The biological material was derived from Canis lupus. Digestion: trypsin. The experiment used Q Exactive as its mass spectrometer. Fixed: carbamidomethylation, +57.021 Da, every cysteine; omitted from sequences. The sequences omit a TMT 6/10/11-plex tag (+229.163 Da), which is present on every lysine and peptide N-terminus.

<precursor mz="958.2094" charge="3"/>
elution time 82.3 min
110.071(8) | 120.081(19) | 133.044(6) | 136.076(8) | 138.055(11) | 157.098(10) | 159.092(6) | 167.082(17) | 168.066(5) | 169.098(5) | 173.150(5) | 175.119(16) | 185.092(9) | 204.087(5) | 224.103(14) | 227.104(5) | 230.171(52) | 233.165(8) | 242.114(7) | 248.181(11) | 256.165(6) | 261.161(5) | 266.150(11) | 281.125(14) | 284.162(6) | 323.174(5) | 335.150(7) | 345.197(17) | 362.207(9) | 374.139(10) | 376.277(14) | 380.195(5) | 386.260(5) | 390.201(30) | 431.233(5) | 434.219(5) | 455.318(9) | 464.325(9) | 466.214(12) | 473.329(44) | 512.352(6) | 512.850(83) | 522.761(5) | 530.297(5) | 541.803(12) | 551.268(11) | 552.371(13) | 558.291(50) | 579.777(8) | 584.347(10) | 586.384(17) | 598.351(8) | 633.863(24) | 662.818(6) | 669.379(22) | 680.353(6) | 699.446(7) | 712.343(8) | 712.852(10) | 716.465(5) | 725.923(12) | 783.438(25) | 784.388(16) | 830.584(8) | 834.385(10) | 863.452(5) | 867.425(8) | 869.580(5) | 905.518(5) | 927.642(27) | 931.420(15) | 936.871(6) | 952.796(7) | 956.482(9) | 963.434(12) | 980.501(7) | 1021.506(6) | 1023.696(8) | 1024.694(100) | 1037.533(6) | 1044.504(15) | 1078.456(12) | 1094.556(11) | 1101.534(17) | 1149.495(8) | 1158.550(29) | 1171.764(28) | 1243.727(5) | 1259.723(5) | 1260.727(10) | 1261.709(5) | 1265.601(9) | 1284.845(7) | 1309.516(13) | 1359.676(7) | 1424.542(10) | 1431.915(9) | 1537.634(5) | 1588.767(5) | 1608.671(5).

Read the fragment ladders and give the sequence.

A neutral mass of 2871.606 Da follows from the precursor at m/z 958.2094 with charge 3+.

Reading the y ions from the C-terminus, with water plus a proton (19.018) as the start:
y1 376.277: +357.259 = K(+229.16)
y2 473.329: +97.052 = P
y3 830.584: +357.255 = K(+229.16)
y4 927.642: +97.058 = P
y5 1024.694: +97.052 = P
y6 1171.764: +147.070 = F
y7 1284.845: +113.081 = L/I
y8 1431.915: +147.070 = F
From the end of the y ladder to the whole peptide (MH+): 1440.70 = an unread stretch

The b-ion series, read from the N-terminus, with a start of 1.007 (one proton):
b1 390.201: +389.194 = C(+57.02) with the terminal +229.16
b3 558.291: +168.090 = a gap consistent with A + P
b5 784.388: +226.097 = a gap consistent with E + P
b6 931.420: +147.032 = M(+15.99)
b7 1044.504: +113.084 = L/I
b8 1101.534: +57.030 = G
b9 1158.550: +57.016 = G
b ion 1588.767: +430.217 = an unread stretch

The complement of y 1431.915 lies 283.16 from b 1158.550: an unread stretch

Together the steps give C{168.090}{226.097}M[+15.9949]LGG{283.16}FLFPPKPK, with each open stretch written as its mass. Leu and Ile weigh the same, so both are written L.

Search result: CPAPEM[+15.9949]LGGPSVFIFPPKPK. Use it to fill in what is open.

168.090 = PA (calculated 168.090)
226.097 = PE (calculated 226.095)
283.16 = PSV (calculated 283.153)
Its calculated mass is 2871.600 Da, and the precursor gives 2871.606.

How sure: very strong
Fragment ions:
mz,ion
376.277,y_1
473.329,y_2
830.584,y_3
927.642,y_4
464.325,y_4^2
1024.694,y_5
512.850,y_5^2
1171.764,y_6
586.384,y_6^2
1284.845,y_7
1431.915,y_8
716.465,y_8^2
390.201,b_1
558.291,b_3
784.388,b_5
931.420,b_6
1044.504,b_7
1101.534,b_8
1158.550,b_9
1588.767,b_13
455.318,y_2-H2O
867.425,b_6-CH4SO
1037.533,b_8-CH4SO
1094.556,b_9-CH4SO
362.207,a_1
530.297,a_3
936.871,p-CH4SO^3
157.098,internal PS-CO
167.082,internal PS-H2O
169.098,internal PA
185.092,internal PS
224.103,internal GPS-H2O
227.104,internal PE
233.165,internal FI-CO
242.114,internal GPS
261.161,internal FI
266.150,internal PAP
284.162,internal PSV
374.139,internal PEM[+15.9949]
552.371,internal PPK
120.081,F immonium
133.044,C(cam) immonium
230.171,tag ion
Likely also present: DWRPALNLAALDCADETNNAVCR [z=3] - y_1 175.119, y_2 335.150, y_3 434.219, y_7 834.385, y_8 963.434, y_9 1078.456, y_10 1149.495, y_13 1537.634, y_14 1608.671